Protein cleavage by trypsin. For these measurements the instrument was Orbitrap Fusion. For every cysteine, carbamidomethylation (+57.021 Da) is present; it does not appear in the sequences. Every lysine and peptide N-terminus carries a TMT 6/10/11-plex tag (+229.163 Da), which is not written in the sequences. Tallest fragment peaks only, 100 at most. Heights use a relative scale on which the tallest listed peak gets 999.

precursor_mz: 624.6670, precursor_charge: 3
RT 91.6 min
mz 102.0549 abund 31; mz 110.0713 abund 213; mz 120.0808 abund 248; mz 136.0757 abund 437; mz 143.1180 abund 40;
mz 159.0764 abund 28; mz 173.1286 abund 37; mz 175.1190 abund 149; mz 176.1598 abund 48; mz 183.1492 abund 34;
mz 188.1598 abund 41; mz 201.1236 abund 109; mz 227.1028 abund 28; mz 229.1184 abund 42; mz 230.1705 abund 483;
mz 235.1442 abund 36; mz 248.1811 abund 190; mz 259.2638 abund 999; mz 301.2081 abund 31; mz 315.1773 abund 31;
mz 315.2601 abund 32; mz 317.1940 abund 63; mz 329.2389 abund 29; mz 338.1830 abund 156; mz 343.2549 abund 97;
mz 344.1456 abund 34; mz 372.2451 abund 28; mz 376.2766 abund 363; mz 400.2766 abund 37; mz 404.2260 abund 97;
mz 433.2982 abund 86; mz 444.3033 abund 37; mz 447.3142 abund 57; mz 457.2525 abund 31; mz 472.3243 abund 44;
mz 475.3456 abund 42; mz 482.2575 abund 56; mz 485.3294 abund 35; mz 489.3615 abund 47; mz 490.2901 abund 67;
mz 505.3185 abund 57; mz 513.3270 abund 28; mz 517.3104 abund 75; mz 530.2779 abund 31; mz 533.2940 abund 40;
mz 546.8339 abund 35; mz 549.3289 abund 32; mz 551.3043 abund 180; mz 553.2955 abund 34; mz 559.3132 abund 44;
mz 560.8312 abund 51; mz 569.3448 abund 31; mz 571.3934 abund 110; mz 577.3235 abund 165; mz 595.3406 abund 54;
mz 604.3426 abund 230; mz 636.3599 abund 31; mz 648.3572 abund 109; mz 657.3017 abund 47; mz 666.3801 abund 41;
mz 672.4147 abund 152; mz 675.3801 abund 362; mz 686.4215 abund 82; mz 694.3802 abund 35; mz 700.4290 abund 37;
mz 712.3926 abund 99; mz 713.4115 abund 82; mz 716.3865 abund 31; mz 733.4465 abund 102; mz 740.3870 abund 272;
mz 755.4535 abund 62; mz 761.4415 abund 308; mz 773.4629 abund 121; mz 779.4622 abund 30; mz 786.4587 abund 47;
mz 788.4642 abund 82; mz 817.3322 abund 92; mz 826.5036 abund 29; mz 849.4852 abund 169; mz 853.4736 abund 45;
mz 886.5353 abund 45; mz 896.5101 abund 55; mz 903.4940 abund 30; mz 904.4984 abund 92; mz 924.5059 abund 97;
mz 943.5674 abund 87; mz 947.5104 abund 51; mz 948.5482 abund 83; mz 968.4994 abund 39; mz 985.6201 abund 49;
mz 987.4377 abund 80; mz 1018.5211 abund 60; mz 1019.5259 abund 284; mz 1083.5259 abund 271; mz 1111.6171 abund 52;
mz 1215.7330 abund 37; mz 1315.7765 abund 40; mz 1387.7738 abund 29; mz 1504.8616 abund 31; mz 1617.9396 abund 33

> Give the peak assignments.
175.1190 is y1 +R, 338.1830 is y2 +Y, 343.2549 is b1 +L, 444.3033 is b2 +T, 672.4147 is b4 +LD, 773.4629 is b5 +T, 943.5674 is b7 +IG, 755.4535 is b5-H2O, 315.2601 is a1, 120.0808 is immonium F, 136.0757 is immonium Y, 230.1705 is whole tag

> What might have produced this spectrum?
LTLDTIGLCGFNYR
Posterior probability: 90%
Probably co-isolated: LM(ox)SYIDDIASISAAR [z=3] - 317.1940 is y3, 404.2260 is y4, 490.2901 is b2, 517.3104 is y5, 577.3235 is b3, 604.3426 is y6, 675.3801 is y7, 740.3870 is b4, 788.4642 is y8, 853.4736 is b5, 903.4940 is y9, 968.4994 is b6, 1018.5211 is y10, 1083.5259 is b7